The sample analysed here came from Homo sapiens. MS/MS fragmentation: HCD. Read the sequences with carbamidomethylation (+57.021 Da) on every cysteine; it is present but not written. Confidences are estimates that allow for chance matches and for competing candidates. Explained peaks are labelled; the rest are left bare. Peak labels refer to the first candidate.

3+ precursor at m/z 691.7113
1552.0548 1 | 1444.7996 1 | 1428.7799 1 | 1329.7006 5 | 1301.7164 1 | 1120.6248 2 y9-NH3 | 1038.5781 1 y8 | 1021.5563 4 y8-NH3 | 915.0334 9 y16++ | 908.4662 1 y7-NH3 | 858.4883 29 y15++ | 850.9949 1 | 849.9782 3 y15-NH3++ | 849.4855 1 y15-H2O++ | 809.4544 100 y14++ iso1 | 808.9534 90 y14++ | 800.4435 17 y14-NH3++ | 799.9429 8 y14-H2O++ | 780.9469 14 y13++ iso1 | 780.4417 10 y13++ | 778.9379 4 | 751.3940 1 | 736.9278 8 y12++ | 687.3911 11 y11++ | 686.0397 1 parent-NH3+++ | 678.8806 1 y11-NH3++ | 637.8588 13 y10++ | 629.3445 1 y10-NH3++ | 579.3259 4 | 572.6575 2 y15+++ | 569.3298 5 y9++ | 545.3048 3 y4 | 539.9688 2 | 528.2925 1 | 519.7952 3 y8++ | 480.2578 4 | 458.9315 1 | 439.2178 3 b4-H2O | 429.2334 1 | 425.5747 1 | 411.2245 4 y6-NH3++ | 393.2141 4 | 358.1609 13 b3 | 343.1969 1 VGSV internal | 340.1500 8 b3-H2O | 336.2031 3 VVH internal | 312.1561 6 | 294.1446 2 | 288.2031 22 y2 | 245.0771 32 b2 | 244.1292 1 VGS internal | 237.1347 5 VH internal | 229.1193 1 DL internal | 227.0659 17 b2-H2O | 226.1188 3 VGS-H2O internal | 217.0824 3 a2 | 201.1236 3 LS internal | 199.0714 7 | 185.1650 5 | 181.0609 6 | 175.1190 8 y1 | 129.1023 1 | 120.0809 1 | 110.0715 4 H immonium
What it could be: {"EDLVGSVVHVLSHRQELR": "99%"}
PTMs: none
Share of listed intensity explained: 88%
Neutral mass: 2072.112 Da
Order not shown by the fragments: E1-D2, L11-R14, Q15-E16